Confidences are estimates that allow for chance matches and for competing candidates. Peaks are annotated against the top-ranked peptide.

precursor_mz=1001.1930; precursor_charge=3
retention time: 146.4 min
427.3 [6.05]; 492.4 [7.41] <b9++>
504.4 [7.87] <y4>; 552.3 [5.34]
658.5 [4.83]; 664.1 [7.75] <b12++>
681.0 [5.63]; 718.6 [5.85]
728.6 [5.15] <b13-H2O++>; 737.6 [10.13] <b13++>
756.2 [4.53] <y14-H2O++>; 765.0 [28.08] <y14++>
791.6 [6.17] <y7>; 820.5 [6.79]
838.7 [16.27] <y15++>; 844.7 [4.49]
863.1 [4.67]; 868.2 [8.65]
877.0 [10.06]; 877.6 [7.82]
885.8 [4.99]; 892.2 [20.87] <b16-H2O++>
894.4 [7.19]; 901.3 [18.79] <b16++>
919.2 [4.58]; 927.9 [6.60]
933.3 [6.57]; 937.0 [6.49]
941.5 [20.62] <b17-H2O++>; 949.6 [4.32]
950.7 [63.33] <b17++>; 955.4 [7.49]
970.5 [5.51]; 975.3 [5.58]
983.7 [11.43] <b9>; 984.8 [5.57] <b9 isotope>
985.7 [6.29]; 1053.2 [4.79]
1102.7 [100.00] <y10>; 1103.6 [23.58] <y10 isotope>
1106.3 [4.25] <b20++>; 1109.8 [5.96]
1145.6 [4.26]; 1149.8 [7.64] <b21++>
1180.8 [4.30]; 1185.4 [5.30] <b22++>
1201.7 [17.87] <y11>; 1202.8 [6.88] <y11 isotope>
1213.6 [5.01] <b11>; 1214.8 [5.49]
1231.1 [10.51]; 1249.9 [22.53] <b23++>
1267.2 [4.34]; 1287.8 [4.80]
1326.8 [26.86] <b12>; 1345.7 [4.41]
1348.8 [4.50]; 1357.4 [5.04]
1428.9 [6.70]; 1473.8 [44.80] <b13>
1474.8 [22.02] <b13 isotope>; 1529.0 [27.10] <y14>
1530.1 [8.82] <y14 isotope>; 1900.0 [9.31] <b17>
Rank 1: FAQDLGHTITELFPTEVPITSAEPFIK (90%)
Chemical formula: C140H213N31O42
Mass error: +2.9 ppm
Share of listed intensity explained: 74%
Bond coverage: 10 of 26
Source protein: NAD(P)/FAD-dependent oxidoreductase (NWMN_1648, A0A0H3K939)
Position in protein: 178-204
Taxon: Staphylococcus aureus

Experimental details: The biological material was derived from Staphylococcus aureus subsp. aureus str. Newman. Sample conditions: strain: Newman; material: cells; medium: chemically defined medium without methionine; treatment: methionine addition after methionine deprivation; dose: 10 mM methionine; time: 240 min after methionine addition; method: Orbitrap Elite, label-free. Cleavage enzyme: trypsin. Fragment ions were generated by CID. Expect fragment mass errors of up to 0.5 m/z.